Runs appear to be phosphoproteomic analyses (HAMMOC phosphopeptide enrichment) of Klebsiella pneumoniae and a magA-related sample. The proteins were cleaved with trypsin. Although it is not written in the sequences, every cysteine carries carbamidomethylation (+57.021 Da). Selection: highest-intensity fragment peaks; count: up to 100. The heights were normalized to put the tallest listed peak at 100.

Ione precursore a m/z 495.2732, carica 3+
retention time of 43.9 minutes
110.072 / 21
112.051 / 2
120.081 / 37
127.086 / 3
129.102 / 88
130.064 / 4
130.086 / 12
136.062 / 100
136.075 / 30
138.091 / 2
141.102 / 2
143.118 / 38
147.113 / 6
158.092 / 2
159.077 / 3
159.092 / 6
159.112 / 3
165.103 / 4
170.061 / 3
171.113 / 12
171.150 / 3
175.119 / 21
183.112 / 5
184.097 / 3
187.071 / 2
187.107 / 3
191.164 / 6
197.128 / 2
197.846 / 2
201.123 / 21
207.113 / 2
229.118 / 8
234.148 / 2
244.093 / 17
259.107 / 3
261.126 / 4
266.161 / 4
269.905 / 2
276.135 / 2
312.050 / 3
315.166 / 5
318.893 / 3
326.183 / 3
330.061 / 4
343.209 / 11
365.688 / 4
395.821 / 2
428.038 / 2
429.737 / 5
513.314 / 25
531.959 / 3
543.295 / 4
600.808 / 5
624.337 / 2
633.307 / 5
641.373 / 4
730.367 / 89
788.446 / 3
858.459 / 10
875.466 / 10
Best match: GLLDAGVKPCGLGAR - 0.99
Modified residues: only the fixed ones | Chemical formula: C63H110N20O19S | Theoretical neutral mass: 1482.7977 Da | Explained intensity: 31% | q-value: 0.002 | Precursor neutral mass: 1482.798 Da
Fragment ions: 143.118: a2, 158.092: y1-NH3, 171.113: b2, 175.119: y1, 244.093: int. DAG, 365.688: y7++, 429.737: y8++, 543.295: y11++, 600.808: y12++, 633.307: y6, 730.367: y7, 858.459: y8